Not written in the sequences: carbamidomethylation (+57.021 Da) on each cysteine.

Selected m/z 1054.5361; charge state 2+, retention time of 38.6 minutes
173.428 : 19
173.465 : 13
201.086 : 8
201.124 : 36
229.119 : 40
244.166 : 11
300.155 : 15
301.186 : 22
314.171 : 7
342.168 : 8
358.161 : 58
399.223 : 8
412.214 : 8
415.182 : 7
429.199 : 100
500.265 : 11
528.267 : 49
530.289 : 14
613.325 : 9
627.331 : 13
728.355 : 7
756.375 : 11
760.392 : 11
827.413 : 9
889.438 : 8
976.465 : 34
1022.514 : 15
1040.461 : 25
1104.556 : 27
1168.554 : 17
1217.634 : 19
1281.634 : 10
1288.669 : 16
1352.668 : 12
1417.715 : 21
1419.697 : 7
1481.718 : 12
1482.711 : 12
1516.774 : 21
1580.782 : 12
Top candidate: DIEAVVEALKSEFM(ox)TQGPK
P(correct): 0.99
Runners-up: none in contention
Modified residues: oxidation on M14
Formula: C92H150N22O32S
Precursor mass error: +3.3 ppm
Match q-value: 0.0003
Precursor neutral mass: 2107.058 Da
Matched peaks:
173.428 : 19 "?"
173.465 : 13 "?"
201.086 : 8 "internal EA"
201.124 : 36 "a2"
229.119 : 40 "b2"
244.166 : 11 "y2"
300.155 : 15 "internal EAV"
301.186 : 22 "y3"
314.171 : 7 "internal IEA"
342.168 : 8 "?"
358.161 : 58 "b3"
399.223 : 8 "internal EAVV"
412.214 : 8 "y4-NH3"
415.182 : 7 "?"
429.199 : 100 "b4"
500.265 : 11 "a5"
528.267 : 49 "b5"
530.289 : 14 "y5"
613.325 : 9 "y6-CH4SO"
627.331 : 13 "b6"
728.355 : 7 "?"
756.375 : 11 "b7"
760.392 : 11 "y7-CH4SO"
827.413 : 9 "b8"
889.438 : 8 "y8-CH4SO"
976.465 : 34 "y9-CH4SO"
1022.514 : 15 "?"
1040.461 : 25 "y9"
1104.556 : 27 "y10-CH4SO"
1168.554 : 17 "y10"
1217.634 : 19 "?"
1281.634 : 10 "y11"
1288.669 : 16 "?"
1352.668 : 12 "y12"
1417.715 : 21 "?"
1419.697 : 7 "?"
1481.718 : 12 "y13"
1482.711 : 12 "y13 isotope"
1516.774 : 21 "?"
1580.782 : 12 "y14"

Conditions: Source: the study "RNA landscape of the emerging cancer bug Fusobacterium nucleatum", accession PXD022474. Sample: Fusobacterium nucleatum subsp. nucleatum ATCC 23726. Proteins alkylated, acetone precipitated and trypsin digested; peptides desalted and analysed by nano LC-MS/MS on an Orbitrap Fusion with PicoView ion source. The sample was digested using trypsin. Spectra from Orbitrap Fusion, fragmentation method HCD.